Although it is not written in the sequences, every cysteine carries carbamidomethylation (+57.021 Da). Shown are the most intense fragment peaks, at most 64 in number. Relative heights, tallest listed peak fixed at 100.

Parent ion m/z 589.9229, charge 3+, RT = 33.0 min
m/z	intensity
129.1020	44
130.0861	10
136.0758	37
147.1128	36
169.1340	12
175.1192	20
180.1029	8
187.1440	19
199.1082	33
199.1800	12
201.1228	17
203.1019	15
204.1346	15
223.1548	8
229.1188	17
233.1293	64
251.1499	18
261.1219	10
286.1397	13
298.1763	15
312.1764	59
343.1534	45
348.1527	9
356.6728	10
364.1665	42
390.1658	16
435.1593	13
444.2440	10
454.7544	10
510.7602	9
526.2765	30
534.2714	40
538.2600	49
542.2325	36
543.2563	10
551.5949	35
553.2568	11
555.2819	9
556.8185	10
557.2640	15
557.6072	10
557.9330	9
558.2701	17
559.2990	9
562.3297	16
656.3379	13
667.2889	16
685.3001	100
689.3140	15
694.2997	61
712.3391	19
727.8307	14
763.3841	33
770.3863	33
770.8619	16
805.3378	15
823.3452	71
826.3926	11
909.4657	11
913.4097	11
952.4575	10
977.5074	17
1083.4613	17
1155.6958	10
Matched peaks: 147.1128 is y1, 204.1346 is y2, 364.1665 is y3, 534.2714 is y5, 694.2997 is y6, 823.3452 is y7, 1083.4613 is y9, 542.2325 is y9 2+, 251.1499 is b2, 538.2600 is b5, 685.3001 is b6, 343.1534 is b6 2+, 129.1020 is y1-H2O, 130.0861 is y1-NH3, 805.3378 is y7-H2O, 667.2889 is b6-H2O, 223.1548 is a2, 233.1293 is PY-CO internal, 261.1219 is PY internal, 390.1658 is PYE internal, 136.0758 is Imm-Y
Candidate: IHTGEM[Oxidation]PYECGICGK - 99%
Mods: oxidation on M6
Elemental formula: C73H114N20O25S3
Monoisotopic mass: 1766.7426 Da
Precursor error: +2.4 ppm
Matched intensity: 52%
From protein: Zinc finger protein 772 (ZNF772, Q68DY9)
Location: 315-329

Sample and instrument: The sample derives from Homo sapiens. The sample: strain: U2OS; extract: His10-SUMO-2 conjugate purification (denaturing). Proteins were digested with trypsin. The spectra were recorded with HCD fragmentation.